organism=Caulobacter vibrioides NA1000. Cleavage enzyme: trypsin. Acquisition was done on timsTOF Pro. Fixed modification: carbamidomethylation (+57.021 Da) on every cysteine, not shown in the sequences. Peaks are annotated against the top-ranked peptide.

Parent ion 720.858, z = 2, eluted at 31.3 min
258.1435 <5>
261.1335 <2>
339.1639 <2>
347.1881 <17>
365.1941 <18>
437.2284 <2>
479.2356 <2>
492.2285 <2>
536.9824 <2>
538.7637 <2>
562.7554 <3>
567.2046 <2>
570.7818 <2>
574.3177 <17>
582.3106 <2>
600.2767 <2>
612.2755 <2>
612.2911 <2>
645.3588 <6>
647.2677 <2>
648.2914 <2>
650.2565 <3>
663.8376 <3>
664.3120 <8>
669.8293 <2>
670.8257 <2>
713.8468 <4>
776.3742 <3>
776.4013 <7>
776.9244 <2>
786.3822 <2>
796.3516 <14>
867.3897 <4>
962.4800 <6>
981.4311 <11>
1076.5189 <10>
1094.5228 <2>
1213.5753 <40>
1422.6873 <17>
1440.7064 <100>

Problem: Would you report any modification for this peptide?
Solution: No, there is none to report.

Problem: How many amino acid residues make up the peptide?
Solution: Its length is 13 residues.

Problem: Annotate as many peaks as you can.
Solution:
ion	m/z
y3 +AEK	347.1881
y6 +GGI	574.3177
y7 +A	645.3588
y8 +M	776.4013
y9 +W	962.4800
y10 +N	1076.5189
y10²⁺	538.7637
y11 +H	1213.5753
y12²⁺ +L	663.8376
b3 +NLH	365.1941
b4 +N	479.2356
b6 +WM	796.3516
b7 +A	867.3897
b9 +GG	981.4311
b10 +I	1094.5228
y2-H2O	258.1435
b5-NH3	648.2914
parent	1440.7064

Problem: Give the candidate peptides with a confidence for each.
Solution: NLHNWMAGGIAEK, almost certain

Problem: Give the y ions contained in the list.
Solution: y3, y6, y7, y8, y9, y10, y11 and y12.

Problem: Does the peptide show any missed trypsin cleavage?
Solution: No missed cleavages.

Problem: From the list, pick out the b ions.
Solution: b3, b4, b6, b7, b9 and b10.

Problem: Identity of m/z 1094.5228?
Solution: That peak, m/z 1094.5228, is b10: the first 10 residues (NLHNWMAGGI), charge 1+.